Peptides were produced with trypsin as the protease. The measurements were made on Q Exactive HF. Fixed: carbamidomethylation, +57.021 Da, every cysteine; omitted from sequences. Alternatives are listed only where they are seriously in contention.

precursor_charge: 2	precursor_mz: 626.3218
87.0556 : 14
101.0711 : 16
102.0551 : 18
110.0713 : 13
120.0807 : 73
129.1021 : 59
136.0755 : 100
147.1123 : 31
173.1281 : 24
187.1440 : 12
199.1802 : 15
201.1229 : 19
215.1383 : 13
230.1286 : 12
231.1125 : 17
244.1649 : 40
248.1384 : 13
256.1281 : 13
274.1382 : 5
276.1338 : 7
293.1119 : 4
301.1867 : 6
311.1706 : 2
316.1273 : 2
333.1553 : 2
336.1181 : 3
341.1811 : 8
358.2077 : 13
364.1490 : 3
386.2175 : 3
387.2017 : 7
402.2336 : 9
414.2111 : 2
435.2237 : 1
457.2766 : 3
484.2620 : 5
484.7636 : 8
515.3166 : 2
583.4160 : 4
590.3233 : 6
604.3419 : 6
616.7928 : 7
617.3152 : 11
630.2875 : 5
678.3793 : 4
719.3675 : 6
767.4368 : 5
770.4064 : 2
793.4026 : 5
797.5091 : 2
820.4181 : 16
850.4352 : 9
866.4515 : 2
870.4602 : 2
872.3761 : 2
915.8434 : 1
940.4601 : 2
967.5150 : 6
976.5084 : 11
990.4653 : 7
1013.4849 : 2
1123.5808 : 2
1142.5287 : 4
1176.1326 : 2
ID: QFGVTDFVNPK (confidence 99%)
Modified residues: none
Molecular formula: C58H86N14O17
Precursor mass error: -0.4 ppm
Matched intensity: 48%
Bond coverage: 10 of 10
Order taken from the database: none
Annotation: 147.1123 y1 | 244.1649 y2 | 358.2077 y3 | 457.2766 y4 | 604.3419 y5 | 719.3675 y6 | 820.4181 y7 | 976.5084 y9 | 1123.5808 y10 | 276.1338 b2 | 333.1553 b3 | 129.1021 y1-H2O | 341.1811 y3-NH3 | 316.1273 b3-NH3 | 414.2111 b4-H2O | 630.2875 b6-H2O | 990.4653 b9-H2O | 101.0711 a1 | 248.1384 a2 | 617.3152 parent-H2O^2+ | 311.1706 internal VNP | 364.1490 internal TDF | 87.0556 Imm-N | 120.0807 Imm-F